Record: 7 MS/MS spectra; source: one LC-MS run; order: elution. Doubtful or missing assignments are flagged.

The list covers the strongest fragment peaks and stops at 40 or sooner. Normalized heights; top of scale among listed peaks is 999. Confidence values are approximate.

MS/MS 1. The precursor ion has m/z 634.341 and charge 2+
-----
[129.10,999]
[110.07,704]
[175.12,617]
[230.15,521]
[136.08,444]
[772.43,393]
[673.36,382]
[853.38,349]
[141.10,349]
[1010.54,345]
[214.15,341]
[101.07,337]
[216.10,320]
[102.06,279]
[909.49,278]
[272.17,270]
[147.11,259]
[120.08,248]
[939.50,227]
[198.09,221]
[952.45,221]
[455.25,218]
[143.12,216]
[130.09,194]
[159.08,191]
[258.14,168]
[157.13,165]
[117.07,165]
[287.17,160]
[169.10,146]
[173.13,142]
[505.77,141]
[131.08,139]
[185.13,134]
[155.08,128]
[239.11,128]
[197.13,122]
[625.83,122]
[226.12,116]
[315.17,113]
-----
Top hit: (cam)-SLTHVNALAER [0.50]
Fragment annotation:
- E immonium, 102.06
- H immonium, 110.07
- a1, 117.07
- y1, 175.12
- a2, 230.15
- b2, 258.14
- y8^2+, 455.25
- y9^2+, 505.77
- prec-NH3^2+, 625.83
- y6, 673.36
- y7, 772.43
- y8, 909.49
- y9, 1010.54

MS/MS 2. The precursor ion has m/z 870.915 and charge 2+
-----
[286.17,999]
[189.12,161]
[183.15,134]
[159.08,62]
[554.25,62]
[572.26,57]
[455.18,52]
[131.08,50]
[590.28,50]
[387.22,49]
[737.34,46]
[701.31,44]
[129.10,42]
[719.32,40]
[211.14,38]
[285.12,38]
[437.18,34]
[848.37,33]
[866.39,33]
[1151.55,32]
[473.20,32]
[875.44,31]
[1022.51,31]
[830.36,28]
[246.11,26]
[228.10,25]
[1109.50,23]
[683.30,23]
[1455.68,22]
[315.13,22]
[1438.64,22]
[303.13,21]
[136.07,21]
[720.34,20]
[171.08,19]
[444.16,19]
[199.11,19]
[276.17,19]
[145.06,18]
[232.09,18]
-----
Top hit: unknown

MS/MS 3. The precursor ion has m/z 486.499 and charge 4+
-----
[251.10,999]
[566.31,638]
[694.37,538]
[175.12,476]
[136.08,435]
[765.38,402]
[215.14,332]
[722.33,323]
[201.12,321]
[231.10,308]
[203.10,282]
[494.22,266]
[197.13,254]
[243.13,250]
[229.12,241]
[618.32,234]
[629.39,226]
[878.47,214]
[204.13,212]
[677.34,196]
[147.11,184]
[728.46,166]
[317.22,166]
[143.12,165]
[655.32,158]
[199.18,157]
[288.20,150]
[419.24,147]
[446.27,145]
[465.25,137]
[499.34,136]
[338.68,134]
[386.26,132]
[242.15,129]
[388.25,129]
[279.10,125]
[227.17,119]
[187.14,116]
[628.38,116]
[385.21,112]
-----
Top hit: KSYDLDITEIFD(cam)GNKK [0.40]
Fragment annotation:
- Y immonium, 136.08
- y1, 147.11
- y4, 446.27
- b4, 494.22
- y5, 618.32
- b6, 722.33
- y6, 765.38
- y7, 878.47

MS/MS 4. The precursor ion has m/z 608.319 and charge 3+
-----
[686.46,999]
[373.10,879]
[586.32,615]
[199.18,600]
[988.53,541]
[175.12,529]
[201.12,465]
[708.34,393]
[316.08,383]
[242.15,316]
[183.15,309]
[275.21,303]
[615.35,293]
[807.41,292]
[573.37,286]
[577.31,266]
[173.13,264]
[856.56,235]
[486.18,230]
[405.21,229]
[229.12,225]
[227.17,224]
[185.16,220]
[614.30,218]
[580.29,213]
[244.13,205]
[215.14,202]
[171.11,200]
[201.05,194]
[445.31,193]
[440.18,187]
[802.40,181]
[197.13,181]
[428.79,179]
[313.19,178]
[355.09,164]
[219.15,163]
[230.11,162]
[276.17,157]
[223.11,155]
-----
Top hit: (cam)-IAM(ox)AATLGTLVQQNYR [0.35]
Fragment annotation:
- b1, 171.11
- y1, 175.12
- b2, 242.15
- y4, 580.29
- b6-H2O, 614.30
- y5, 708.34
- b8, 802.40
- y6, 807.41

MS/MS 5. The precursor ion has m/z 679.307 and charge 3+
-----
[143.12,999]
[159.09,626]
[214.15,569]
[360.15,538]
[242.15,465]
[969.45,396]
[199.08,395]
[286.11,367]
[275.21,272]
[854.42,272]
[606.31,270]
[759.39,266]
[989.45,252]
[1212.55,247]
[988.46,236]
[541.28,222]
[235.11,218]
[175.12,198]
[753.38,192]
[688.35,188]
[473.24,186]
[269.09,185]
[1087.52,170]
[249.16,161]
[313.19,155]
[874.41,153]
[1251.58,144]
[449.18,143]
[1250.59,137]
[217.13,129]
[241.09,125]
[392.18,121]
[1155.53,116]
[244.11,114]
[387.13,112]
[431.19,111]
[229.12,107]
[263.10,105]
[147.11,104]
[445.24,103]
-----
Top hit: (cam)-NNYLDFGWDTFSEDKK [0.70]
Fragment annotation:
- y1, 147.11
- W immonium, 159.09
- b2-NH3, 269.09
- y2, 275.21
- b2, 286.11
- internal YLD, 392.18
- b3, 449.18
- y5, 606.31
- y6, 753.38
- y7, 854.42
- y8, 969.45
- y9, 1155.53
- y10, 1212.55

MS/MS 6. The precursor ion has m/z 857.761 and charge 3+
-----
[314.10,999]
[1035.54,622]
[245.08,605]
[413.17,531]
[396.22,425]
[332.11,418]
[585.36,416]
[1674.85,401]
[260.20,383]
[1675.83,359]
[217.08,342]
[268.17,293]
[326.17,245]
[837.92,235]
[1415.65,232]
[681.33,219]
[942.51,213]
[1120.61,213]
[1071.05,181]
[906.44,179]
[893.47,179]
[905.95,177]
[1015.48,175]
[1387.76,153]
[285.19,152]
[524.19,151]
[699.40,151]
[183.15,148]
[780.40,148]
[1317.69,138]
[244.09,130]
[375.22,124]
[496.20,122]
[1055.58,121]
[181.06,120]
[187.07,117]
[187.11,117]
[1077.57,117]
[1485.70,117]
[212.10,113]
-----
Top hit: DESVAPGLQPGGLTGDLGWNPLDIK plus a sodium ion in place of a proton (+21.982 Da), site not determined [0.40]
Fragment annotation:
- internal SV, 187.11
- internal NP, 212.10
- a2, 217.08
- b2, 245.08
- y2, 260.20
- internal VAP, 268.17
- b3-H2O, 314.10
- internal PLD, 326.17
- b3, 332.11
- y3, 375.22
- internal PGLQ, 396.22
- b4-H2O, 413.17
- y5, 585.36
- y6, 699.40
- y15-H2O^2+, 780.40
- y16^2+, 837.92
- y8, 942.51
- y20^2+, 1035.54
- y9, 1055.58
- y21^2+, 1071.05
- y16, 1674.85

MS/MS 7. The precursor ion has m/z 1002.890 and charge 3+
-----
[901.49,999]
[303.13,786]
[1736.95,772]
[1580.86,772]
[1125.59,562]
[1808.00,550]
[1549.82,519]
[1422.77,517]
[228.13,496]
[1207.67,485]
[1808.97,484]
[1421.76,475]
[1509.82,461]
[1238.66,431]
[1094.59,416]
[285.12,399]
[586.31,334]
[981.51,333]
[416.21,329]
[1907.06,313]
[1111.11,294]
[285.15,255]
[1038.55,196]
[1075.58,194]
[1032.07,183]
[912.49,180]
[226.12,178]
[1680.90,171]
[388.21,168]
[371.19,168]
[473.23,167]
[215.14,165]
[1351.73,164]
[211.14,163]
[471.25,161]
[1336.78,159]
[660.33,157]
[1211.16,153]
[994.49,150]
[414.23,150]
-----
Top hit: STNIGISLASGVVAGVASAIISHPAD(cam)TLLSK [0.65]
Fragment annotation:
- internal TL, 215.14
- internal NI, 228.13
- b3-H2O, 285.12
- internal NIG, 285.15
- b3, 303.13
- a4, 388.21
- b4, 416.21
- b5, 473.23
- b6, 586.31
- y8, 901.49
- y21^2+, 1032.07
- y9, 1038.55
- y22^2+, 1075.58
- y23^2+, 1111.11
- y10, 1125.59
- y25^2+, 1211.16
- y11, 1238.66
- y12, 1351.73
- b30-H2O^2+, 1421.76
- y13, 1422.77
- y14, 1509.82
- y15, 1580.86
- y17, 1736.95
- y18, 1808.00
- y19, 1907.06

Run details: Sample: Phaeodactylum tricornutum. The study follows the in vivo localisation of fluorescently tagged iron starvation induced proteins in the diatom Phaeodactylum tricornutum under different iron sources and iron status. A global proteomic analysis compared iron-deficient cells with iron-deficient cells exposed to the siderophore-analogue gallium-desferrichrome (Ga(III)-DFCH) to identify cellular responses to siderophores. Recorded for this sample: material: cells. The peptides result from digestion with trypsin. The instrument in this experiment was Q Exactive Plus.